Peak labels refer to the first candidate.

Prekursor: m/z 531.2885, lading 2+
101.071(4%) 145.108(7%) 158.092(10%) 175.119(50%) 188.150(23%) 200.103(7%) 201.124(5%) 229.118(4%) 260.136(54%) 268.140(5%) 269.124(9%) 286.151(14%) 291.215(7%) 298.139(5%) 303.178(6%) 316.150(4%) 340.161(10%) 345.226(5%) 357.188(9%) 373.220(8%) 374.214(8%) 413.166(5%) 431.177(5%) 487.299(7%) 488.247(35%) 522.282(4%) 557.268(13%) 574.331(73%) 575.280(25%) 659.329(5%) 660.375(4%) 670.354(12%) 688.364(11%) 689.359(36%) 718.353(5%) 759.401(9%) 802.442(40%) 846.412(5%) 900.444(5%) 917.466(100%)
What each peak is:
101.071  immonium Q
145.108  intact tag
158.092  y1-NH3
175.119  y1
200.103  internal-AQ
201.124  internal-SL
229.118  internal-ID
260.136  b1
286.151  y2-NH3
298.139  internal-IDS-H2O
303.178  y2
316.150  internal-IDS
345.226  a2
357.188  y3-NH3
373.220  b2
374.214  y3
487.299  y4
488.247  b3
522.282  prec-H2O++
557.268  b4-H2O
574.331  y5
575.280  b4
670.354  b5-H2O
688.364  b5
689.359  y6
759.401  b6
802.442  y7
Proposed peptide: (itraq4)-DIDSLAQR, firm, 99%
PTMs: an iTRAQ 4-plex tag on the N-terminus
Molecular formula: C41[13C]3H76N13[15N]O16
Monoisotopic mass: 1060.5635 Da
Mass error: -1.0 ppm
Intensity explained: 71%
Bond coverage: 7 of 7
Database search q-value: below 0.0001
Species: Mus musculus
Measured neutral mass: 1060.562 Da

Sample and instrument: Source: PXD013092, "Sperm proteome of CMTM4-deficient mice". The sample was obtained from Mus musculus. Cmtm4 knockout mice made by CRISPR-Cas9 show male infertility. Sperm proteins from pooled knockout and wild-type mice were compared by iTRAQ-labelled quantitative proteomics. Experimental condition: material: sperm; itraq mix: Cmtm4 knockout and wild type. Proteolysis was carried out with trypsin. Note that the instrument was Q Exactive.